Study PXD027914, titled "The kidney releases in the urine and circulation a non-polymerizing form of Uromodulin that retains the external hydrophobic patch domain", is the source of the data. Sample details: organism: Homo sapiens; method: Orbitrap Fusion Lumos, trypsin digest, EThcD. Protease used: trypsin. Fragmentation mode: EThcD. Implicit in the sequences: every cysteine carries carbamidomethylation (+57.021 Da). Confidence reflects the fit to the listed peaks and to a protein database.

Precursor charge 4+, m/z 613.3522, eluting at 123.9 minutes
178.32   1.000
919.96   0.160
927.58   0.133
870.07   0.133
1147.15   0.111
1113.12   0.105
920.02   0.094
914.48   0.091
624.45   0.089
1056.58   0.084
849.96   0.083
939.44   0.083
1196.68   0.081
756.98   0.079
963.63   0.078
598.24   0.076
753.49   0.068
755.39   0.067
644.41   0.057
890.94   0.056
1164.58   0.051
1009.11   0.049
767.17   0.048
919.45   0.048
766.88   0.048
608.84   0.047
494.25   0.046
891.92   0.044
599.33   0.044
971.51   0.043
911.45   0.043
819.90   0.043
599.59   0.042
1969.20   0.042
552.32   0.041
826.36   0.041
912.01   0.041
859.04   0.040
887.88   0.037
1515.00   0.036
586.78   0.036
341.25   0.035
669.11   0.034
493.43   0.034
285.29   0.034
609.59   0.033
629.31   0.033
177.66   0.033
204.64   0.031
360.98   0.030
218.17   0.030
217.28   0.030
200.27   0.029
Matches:
* LPILGIELPRPAKPLLDYM(ox)ER, probability 0.99
Modifications: oxidation on M19
Formula: C113H188N28O30S
Share of listed intensity explained: 31%
Order not fixed by the main ion series: L1-I3, L4-I6, L8-P9, R10-A12, K13-P14, M19-E20
Fragment ions: 341.25 c3 | 598.24 z4 | 624.45 c6 | 644.41 c12++ | 753.49 c7 | 756.98 c14++ | 826.36 z6 | 849.96 z14++ | 870.07 c16++ | 914.48 z15++ | 927.58 c17++ | 939.44 z7 | 963.63 c9 | 1009.11 c18++ | 1147.15 c20++ | 1164.58 z9